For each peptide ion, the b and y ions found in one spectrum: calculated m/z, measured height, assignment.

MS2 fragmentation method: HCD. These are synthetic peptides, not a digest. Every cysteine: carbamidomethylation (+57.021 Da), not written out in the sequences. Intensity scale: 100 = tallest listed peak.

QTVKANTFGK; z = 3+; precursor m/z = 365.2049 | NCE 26
147.113	30	y(1)
176.105	5	y(3)^2
204.134	100	y(2)
226.629	7	y(4)^2
230.114	2	b(2)
351.203	75	y(3)
383.216	65	y(7)^2
432.751	38	y(8)^2
445.740	1	b(8)^2
452.250	46	y(4)
474.251	35	b(9)^2
483.274	20	y(9)^2
528.314	6	b(5)
566.293	30	y(5)
637.330	71	y(6)
765.425	30	y(7)
864.494	1	y(8)

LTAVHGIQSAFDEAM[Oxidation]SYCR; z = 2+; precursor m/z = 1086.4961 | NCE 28
175.119	4	y(1)
286.176	6	b(3)
335.150	4	y(2)
522.303	56	b(5)
579.325	17	b(6)
585.245	4	y(4)
692.409	39	b(7)
732.280	4	y(5)
803.317	10	y(6)
820.468	20	b(8)
894.377	100	y(15)^2
932.360	33	y(7)
943.912	19	y(16)^2
978.537	11	b(10)
979.430	18	y(17)^2
1029.954	6	y(18)^2
1047.387	11	y(8)
1125.605	11	b(11)
1194.455	15	y(9)
1240.632	17	b(12)
1265.493	14	y(10)
1352.525	23	y(11)
1369.675	5	b(13)
1480.583	26	y(12)
1650.689	31	y(14)

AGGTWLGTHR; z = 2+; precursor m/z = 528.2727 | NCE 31
129.066	5	b(2)
175.119	15	y(1)
186.087	6	b(3)
287.135	11	b(4)
312.178	7	y(2)
385.209	10	y(6)^2
413.226	9	y(3)
435.733	8	y(7)^2
470.247	100	y(4)
473.214	7	b(5)
492.754	15	y(9)^2
583.331	71	y(5)
586.298	1	b(6)
769.410	45	y(6)
870.458	5	y(7)
927.480	7	y(8)
984.501	3	y(9)

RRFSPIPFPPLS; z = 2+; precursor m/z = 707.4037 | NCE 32
316.187	12	y(3)
379.227	9	b(6)^2
413.239	100	y(4)
427.753	9	b(7)^2
501.288	14	b(8)^2
549.814	25	b(9)^2
598.340	13	b(10)^2
654.882	22	b(11)^2
657.361	5	y(6)
757.447	15	b(6)
1001.568	26	b(8)

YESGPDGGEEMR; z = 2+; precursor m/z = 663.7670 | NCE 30
175.119	4	y(1)
293.113	49	b(2)
306.159	10	y(2)
380.145	8	b(3)
435.202	5	y(3)
437.167	2	b(4)
445.687	51	y(8)^2
474.198	16	y(9)^2
517.714	15	y(10)^2
564.245	4	y(4)
621.266	9	y(5)
678.288	37	y(6)
793.315	15	y(7)
890.367	39	y(8)
947.389	34	y(9)
1034.421	100	y(10)
1163.463	7	y(11)

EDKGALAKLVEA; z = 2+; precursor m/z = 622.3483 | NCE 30
219.098	45	y(2)
245.077	8	b(2)
318.166	34	y(3)
373.172	9	b(3)
430.193	15	b(4)
431.250	9	y(4)
463.769	32	b(9)^2
500.314	100	y(10)^2
501.230	30	b(5)
513.303	40	b(10)^2
557.827	30	y(11)^2
559.345	36	y(5)
577.824	57	b(11)^2
614.314	30	b(6)
630.382	45	y(6)
685.352	40	b(7)
743.466	36	y(7)
813.446	34	b(8)
814.503	21	y(8)
871.525	58	y(9)
926.531	36	b(9)
1025.599	57	b(10)